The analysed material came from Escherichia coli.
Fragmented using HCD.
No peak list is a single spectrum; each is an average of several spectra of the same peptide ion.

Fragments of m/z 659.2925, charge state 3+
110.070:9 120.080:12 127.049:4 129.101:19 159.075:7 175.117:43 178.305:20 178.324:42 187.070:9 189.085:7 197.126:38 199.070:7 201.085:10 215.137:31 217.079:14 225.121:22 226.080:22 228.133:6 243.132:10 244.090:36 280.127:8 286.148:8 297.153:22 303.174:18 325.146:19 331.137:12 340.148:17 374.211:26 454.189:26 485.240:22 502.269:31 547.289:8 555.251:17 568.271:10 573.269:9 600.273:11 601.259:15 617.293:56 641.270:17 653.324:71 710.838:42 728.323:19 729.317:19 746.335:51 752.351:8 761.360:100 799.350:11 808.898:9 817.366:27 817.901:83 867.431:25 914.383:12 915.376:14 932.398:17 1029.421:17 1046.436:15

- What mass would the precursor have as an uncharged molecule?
  M = (m/z − 1.00728) × 3 = 1974.856 Da.

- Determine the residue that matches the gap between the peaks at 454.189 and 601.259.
  Taking the difference yields 147.070, in agreement with phenylalanine (F), residue mass 147.068.

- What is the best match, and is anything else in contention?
  E[Glu->pyro-Glu]IGN[Deamidated]GFSELNDAEDQAQR [99%]

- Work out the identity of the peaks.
  617.29 is y5; 746.34 is y6; 175.12 is y1; 197.13 is a2; 244.09 is DQ internal; 215.14 is EL-CO internal; 502.27 is y4; 817.37 is y7; 454.19 is b5; 374.21 is y3; 485.24 is y4-NH3; 225.12 is b2; 728.32 is y6-H2O; 303.17 is y2; 1029.42 is y9-NH3; 932.40 is y8; 1046.44 is y9; 601.26 is b6; 217.08 is SE internal; 915.38 is y8-NH3; 914.38 is y8-H2O; 120.08 is Imm-F; 600.27 is y5-NH3; 243.13 is EL internal; 201.09 is AE internal; 187.07 is DA internal; 286.15 is y2-NH3; 189.09 is SE-CO internal; 199.07 is SE-H2O internal; 159.08 is DA-CO internal; 228.13 is LN internal

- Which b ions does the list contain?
  b2, b5 and b6.

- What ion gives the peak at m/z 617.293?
  For m/z 617.293, the assignment is y5: the last 5 residues (DQAQR), charge 1+.

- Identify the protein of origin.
  Lysine--tRNA ligase (lysS, P0A8N3), residues 422 to 439.

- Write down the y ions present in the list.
  y1, y2, y3, y4, y5, y6, y7, y8 and y9.